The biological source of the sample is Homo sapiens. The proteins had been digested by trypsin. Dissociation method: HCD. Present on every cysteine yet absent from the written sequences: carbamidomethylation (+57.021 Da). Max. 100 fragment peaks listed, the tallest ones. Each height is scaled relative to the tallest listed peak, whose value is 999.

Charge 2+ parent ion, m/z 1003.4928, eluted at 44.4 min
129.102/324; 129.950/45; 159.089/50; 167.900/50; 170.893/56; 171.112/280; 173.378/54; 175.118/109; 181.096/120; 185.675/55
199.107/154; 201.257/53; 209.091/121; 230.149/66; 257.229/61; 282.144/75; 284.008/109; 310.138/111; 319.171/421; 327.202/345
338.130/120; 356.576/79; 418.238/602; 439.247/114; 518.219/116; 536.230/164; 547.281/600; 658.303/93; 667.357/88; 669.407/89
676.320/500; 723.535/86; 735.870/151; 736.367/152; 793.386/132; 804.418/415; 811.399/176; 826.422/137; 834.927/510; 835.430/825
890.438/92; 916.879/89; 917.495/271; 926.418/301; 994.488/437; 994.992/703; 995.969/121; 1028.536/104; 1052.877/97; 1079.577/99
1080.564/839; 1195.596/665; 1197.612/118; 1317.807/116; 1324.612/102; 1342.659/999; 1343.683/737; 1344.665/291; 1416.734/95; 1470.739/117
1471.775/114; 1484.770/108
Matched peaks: 175.118 = y1 +R; 319.171 = y3 +GS; 418.238 = y4 +V; 547.281 = y5 +E; 676.320 = y6 +E; 804.418 = y7 +K; 917.495 = y8 +L; 1080.564 = y9 +Y; 1195.596 = y10 +D; 1342.659 = y11 +F; 1470.739 = y12 +K; 735.870 = y12^2; 834.927 = y14^2 +PT; 209.091 = b2 +[Gln->pyro-Glu]-QP; 338.130 = b3 +E; 536.230 = b5 +PT; 811.399 = b7 +KF; 926.418 = b8 +D; 658.303 = y6-H2O; 826.422 = y14-NH3^2; 890.438 = y15-H2O^2; 518.219 = b5-H2O; 793.386 = b7-H2O; 181.096 = a2; 310.138 = a3; 994.488 = p-H2O^2; 994.992 = p-NH3^2; 171.112 = PT-CO internal; 199.107 = PT internal; 230.149 = TK internal; 327.202 = PTK internal; 736.367 = y12^2 iso1; 835.430 = y14^2 iso1
Match: [Gln->pyro-Glu]-QPEPTKFDYLKEEVGSR
Estimated confidence: almost certain, 99%
Lower-ranked matches: -
Modifications: cyclisation to pyroglutamate on the N-terminus | Calculated monoisotopic mass: 2004.9793 Da | Backbone bonds with an ion: 13 of 16 | Protein's organism: Homo sapiens | Order not shown by the fragments: Q1-P2, P4-T5, G15-S16